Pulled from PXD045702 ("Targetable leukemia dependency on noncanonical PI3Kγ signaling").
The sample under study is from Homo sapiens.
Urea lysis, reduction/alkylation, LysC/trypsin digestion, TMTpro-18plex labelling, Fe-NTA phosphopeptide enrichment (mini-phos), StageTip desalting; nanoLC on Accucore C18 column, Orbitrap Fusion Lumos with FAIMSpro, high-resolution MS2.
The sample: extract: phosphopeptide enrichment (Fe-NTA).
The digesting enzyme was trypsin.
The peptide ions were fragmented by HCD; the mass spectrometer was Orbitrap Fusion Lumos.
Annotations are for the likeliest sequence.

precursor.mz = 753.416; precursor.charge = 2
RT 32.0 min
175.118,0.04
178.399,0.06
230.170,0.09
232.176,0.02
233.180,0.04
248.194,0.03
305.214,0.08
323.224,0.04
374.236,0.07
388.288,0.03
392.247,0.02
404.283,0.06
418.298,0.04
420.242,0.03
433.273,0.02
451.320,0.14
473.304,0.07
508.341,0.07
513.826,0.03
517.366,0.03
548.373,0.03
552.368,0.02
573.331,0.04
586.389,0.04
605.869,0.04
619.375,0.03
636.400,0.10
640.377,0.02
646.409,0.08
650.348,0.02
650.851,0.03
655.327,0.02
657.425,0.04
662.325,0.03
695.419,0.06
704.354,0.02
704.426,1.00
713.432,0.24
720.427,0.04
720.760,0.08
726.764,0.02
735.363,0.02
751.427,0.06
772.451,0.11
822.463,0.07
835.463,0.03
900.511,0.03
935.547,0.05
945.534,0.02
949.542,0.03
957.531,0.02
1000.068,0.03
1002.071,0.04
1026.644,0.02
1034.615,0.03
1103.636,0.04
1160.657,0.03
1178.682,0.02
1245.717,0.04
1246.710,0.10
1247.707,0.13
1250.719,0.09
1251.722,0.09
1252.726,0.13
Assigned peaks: y1 +K[TMTpro] 451.320, y2 +G 508.341, y3 +Q 636.400, y4 +D 751.427, y5 +A 822.463, y6 +L 935.547, y7 +V 1034.615, y3-NH3 619.375, b2-H3PO4 473.304, b3-H3PO4 586.389, b4-H3PO4 657.425, b5-H3PO4 772.451, b6-H3PO4 900.511, b7-H3PO4 957.531, p-H3PO4²⁺ 704.426, intact tag 305.214
Call: [TMTpro]-S[Phospho]VLADQGK[TMTpro] (confidence 99%)
Formula: C50[13C]14H111N12[15N]4O22P; Intensity explained: 46%; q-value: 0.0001; Order taken from the database: none